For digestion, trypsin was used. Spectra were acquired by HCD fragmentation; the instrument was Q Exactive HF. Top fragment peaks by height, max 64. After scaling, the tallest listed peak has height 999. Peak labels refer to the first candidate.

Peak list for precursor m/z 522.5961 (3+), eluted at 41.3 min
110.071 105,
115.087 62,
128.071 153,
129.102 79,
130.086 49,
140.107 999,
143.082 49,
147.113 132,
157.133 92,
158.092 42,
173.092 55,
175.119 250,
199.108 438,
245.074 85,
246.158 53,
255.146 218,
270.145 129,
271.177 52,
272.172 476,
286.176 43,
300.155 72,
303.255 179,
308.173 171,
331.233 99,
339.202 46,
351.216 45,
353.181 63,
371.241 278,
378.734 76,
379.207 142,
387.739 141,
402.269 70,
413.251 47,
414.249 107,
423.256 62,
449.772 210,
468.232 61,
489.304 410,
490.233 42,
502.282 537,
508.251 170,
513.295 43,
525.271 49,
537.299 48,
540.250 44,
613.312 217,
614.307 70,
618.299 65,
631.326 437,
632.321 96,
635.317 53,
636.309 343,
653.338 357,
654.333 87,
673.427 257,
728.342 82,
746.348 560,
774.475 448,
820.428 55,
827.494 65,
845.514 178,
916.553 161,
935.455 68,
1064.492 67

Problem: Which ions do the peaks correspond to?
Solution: 110.071 [immonium H]; 158.092 [y1-NH3]; 175.119 [y1]; 245.074 [internal DE]; 255.146 [y2-NH3]; 272.172 [y2]; 300.155 [internal K[Propionyl]D]; 308.173 [b3]; 351.216 [a4]; 371.241 [y3]; 379.207 [b4]; 468.232 [b8^2+]; 490.233 [b5-H2O]; 502.282 [y4]; 508.251 [b5]; 613.312 [y5-H2O]; 614.307 [y5-NH3]; 618.299 [b6-H2O]; 631.326 [y5]; 636.309 [b6]; 728.342 [y6-H2O]; 746.348 [y6]; 820.428 [b7]; 935.455 [b8]; 1064.492 [b9]

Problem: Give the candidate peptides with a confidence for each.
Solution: LGHAEQK[Propionyl]DEMVPR
Confidence in the match: highly likely, 90%

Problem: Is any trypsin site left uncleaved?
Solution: The peptide contains none.

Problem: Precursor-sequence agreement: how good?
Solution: Calculation gives m/z 522.5962, hence an error of -0.2 ppm.